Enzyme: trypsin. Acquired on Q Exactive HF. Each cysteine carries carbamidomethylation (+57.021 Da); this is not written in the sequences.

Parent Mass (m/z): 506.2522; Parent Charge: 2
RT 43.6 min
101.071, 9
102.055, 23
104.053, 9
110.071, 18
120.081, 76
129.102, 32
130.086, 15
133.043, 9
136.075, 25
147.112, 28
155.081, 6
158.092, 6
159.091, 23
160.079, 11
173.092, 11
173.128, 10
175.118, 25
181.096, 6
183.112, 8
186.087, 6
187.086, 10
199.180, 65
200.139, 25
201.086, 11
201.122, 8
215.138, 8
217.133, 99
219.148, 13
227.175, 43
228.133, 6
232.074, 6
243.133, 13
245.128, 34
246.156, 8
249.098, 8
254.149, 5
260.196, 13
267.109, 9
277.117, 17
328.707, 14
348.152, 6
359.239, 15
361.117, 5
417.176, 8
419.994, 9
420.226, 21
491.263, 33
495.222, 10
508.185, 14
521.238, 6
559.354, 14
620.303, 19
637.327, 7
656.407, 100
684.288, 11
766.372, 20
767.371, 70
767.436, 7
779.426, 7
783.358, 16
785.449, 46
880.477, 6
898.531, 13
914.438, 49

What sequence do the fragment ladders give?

The precursor at m/z 506.2522, charge 2+, has a neutral mass of 1010.490 Da.

Start at 19.018 (water plus a proton) and follow the y series from the C-terminus:
y1 147.112: +128.094 = K
y2 260.196: +113.084 = L/I
y3 420.226: +160.030 = C(+57.02)
y4 491.263: +71.037 = A
y5 620.303: +129.040 = E
y6 767.371: +147.068 = F
y7 914.438: +147.067 = F
Final y -> MH+: 97.06 = P

For the b series, read from the N-terminus and start from a proton (1.007):
b2 245.128: +244.121 = a gap (could be F + P, or L/I + M, in either order)
b4 521.238: +276.110 = a gap (could be E + F, in either order)

Peptide match PFFEACIK; calc. mass 1010.490 Da. Note that the steps do not separate L from I.

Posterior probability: 99%
Peak assignments: 147.112 [y1 +K], 260.196 [y2 +I], 420.226 [y3 +C], 491.263 [y4 +A], 620.303 [y5 +E], 767.371 [y6 +F], 914.438 [y7 +F], 245.128 [b2 +PF], 521.238 [b4 +FE], 129.102 [y1-H2O], 130.086 [y1-NH3], 217.133 [a2], 348.152 [int. FEA], 361.117 [int. EAC], 495.222 [int. FFEA], 508.185 [int. FEAC], 102.055 [imm(E)], 120.081 [imm(F)], 133.043 [imm(C(cam))]